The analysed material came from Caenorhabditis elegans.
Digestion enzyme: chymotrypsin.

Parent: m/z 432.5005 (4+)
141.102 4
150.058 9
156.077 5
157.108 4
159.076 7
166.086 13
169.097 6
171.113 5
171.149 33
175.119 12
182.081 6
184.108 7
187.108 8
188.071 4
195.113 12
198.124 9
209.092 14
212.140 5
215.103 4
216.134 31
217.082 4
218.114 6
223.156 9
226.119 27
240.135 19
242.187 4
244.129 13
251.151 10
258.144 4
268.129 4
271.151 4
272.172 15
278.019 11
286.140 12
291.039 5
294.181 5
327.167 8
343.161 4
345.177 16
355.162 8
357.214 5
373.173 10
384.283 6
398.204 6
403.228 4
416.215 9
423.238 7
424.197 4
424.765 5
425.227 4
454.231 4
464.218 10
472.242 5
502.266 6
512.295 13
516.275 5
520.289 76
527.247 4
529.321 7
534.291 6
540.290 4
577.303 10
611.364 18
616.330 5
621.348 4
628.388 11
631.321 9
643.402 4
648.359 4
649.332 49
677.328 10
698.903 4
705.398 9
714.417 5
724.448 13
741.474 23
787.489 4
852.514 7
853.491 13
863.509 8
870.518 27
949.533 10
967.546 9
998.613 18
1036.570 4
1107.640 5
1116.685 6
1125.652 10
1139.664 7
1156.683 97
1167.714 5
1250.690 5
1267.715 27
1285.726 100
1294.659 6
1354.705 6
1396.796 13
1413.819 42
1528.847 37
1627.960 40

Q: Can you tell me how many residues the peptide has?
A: 15 amino acid residues.

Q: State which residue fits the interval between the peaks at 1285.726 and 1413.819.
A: A gap of 128.093 fits lysine (K), residue mass 128.095.

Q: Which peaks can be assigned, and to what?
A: 157.11: y1-H2O+, 159.08: internal AS, 171.15: a2+, 175.12: y1+, 187.11: internal VD-CO, 198.12: internal SK-H2O, 215.10: internal VD, 216.13: internal SK, 240.14: internal KE-H2O, 244.13: internal DK, 258.14: internal KE, 272.17: y2+, 327.17: internal SKE-H2O, 345.18: internal SKE, 355.16: internal DKE-H2O, 373.17: internal DKE, 416.22: internal KEAS, 472.24: internal VDKE, 512.30: y4-NH3+, 529.32: y4+, 611.36: y5-NH3+, 628.39: y5+, 698.90: y12-NH3++, 724.45: y6-NH3+, 741.47: y6+, 852.51: y7-H2O+, 853.49: y7-NH3+, 870.52: y7+, 998.61: y8+, 1139.66: y10-NH3+, 1156.68: y10+, 1267.72: y11-H2O+, 1285.73: y11+, 1396.80: y12-NH3+, 1413.82: y12+, 1528.85: y13+

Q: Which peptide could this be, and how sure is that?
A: {"VVDKEASKEIVTRPR": "firm, 99%"}

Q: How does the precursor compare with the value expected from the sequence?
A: The calculated m/z equals 432.5007; accordingly, the error equals -0.5 ppm.

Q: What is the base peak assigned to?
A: Ion: y11+. m/z: 1285.726. Corresponds to the last 11 residues (EASKEIVTRPR), charge 1+.

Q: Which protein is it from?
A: Pyruvate carboxylase 1 (pyc-1, O17732), residues 1085 to 1099.

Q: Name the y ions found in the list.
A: y1, y2, y4, y5, y6, y7, y8, y10, y11, y12 and y13.